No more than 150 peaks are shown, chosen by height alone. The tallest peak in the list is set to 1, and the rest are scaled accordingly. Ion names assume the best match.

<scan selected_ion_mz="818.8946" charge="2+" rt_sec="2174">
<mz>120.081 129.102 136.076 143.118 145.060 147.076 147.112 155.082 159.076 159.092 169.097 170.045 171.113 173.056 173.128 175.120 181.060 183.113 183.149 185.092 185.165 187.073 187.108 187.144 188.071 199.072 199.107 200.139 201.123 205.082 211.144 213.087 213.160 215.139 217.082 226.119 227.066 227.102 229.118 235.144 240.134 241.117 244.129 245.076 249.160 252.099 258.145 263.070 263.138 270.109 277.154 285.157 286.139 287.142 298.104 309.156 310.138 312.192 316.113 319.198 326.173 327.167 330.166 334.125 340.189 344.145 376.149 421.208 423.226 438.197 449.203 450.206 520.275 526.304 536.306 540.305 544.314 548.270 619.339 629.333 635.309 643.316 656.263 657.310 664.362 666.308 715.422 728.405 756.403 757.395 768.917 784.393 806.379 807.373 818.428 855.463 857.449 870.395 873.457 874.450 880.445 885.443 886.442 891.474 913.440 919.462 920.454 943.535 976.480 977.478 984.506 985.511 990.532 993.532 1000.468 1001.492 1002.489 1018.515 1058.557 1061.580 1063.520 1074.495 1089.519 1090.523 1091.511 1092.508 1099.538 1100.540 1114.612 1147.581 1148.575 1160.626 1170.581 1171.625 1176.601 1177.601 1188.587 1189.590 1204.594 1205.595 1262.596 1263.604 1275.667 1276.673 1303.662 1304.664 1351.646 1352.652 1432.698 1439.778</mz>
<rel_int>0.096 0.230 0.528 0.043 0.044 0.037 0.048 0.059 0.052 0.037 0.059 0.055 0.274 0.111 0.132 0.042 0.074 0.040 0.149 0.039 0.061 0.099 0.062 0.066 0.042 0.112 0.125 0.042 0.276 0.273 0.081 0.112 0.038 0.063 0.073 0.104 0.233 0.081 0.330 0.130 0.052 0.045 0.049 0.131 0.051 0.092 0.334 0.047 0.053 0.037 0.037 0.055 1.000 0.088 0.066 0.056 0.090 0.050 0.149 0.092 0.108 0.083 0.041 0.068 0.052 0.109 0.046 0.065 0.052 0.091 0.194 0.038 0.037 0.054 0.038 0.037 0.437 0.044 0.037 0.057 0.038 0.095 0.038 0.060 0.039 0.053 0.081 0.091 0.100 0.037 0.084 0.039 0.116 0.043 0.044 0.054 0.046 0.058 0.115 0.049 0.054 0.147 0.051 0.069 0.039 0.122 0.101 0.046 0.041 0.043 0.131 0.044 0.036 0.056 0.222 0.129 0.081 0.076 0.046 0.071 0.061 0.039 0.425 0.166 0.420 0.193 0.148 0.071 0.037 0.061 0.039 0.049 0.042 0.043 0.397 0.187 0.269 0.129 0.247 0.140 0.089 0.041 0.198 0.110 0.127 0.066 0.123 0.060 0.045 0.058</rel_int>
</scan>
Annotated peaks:
136.076  imm(Y)
145.060  a2
173.056  b2
187.073  y2-H2O
205.082  y2
258.145  a3
285.157  int. GNI
286.139  b3
287.142  b3 M+1
316.113  y3-H2O
334.125  y3
344.145  int. VED
421.208  a4
449.203  b4
450.206  b4 M+1
520.275  a5
548.270  b5
635.309  b6
920.454  b8
977.478  b9
1063.520  a10
1089.519  y10
1090.523  y10 M+1
1091.511  b10
1092.508  b10 M+1
1170.581  y11-H2O
1176.601  a11
1177.601  a11 M+1
1188.587  y11
1189.590  y11 M+1
1204.594  b11
1205.595  b11 M+1
1275.667  a12
1276.673  a12 M+1
1303.662  b12
1304.664  b12 M+1
1351.646  y12
1352.652  y12 M+1
1432.698  b13
Peptide call: DGLYVSERGNIVEDA (99%)
Modifications: none
Formula: C69H109N19O27
Theoretical neutral mass: 1635.7740 Da
Cleavages seen: 11 of 14
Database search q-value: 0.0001
From protein: Ribosomal protein L6 (AA0117_g6418, A0A177DJV1)
Measured neutral mass: 1635.775 Da
Specificity: one end was not made by the enzyme
Stretches of unproven order: D1-G2, E7-R8, D14-A15

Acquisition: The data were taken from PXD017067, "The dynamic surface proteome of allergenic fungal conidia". The study profiles surface-exposed and secreted proteins of allergenic fungal conidia by trypsin shaving, comparing the Aspergillus fumigatus surface proteome across growth temperatures and germination stages, and extends the comparison to Alternaria alternata, Penicillium rubens and Cladosporium herbarum. Recorded for this sample: organism: Alternaria alternata; material: resting conidia. Cleaved with trypsin. Instrument of acquisition: Q Exactive.